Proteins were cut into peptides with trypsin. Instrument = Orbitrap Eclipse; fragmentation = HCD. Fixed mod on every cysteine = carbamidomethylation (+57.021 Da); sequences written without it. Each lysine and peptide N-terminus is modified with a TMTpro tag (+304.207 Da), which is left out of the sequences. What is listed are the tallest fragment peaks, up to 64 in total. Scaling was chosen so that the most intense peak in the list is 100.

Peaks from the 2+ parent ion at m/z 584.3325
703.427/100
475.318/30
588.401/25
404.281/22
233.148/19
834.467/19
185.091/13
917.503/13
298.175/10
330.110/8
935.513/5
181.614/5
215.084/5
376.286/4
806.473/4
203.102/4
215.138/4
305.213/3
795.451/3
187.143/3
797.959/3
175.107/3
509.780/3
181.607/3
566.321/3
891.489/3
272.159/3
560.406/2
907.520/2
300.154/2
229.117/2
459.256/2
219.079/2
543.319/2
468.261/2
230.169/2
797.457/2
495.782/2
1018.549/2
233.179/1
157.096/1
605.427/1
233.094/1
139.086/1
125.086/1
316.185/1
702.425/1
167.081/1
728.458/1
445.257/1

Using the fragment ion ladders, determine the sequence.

The precursor's neutral mass is 1166.650 Da, given m/z 584.3325 and charge 2+.

The b ladder begins at 1.007 (a proton) and is read from the N-terminus:
b1 404.281: +403.274 = V with the terminal +304.21
b2 475.318: +71.037 = A
b3 588.401: +113.083 = L/I
b4 703.427: +115.026 = D
b5 834.467: +131.040 = M
b6 935.513: +101.046 = T
Subtract the last b ion from the whole peptide (MH+, less water): 214.13 = perhaps L/I + T (order unknown)

Partial sequence: VALDMT[gap 214.13]. L is written for L/I.

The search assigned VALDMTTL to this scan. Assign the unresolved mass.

214.13 = TL (calculated 214.132)
Total: 1166.654 Da calculated, 1166.650 Da from the precursor.

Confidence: almost certain, 99%
Assignments: 233.148 y2; 404.281 b1; 475.318 b2; 588.401 b3; 703.427 b4; 834.467 b5; 935.513 b6; 215.138 y2-H2O; 316.185 y3-H2O; 917.503 b6-H2O; 1018.549 b7-H2O; 376.286 a1; 560.406 a3; 806.473 a5; 907.520 a6; 175.107 internal TT-CO; 185.091 internal TT-H2O; 203.102 internal TT; 215.084 internal MT-H2O; 229.117 internal LD; 233.094 internal MT; 300.154 internal ALD; 305.213 tag ion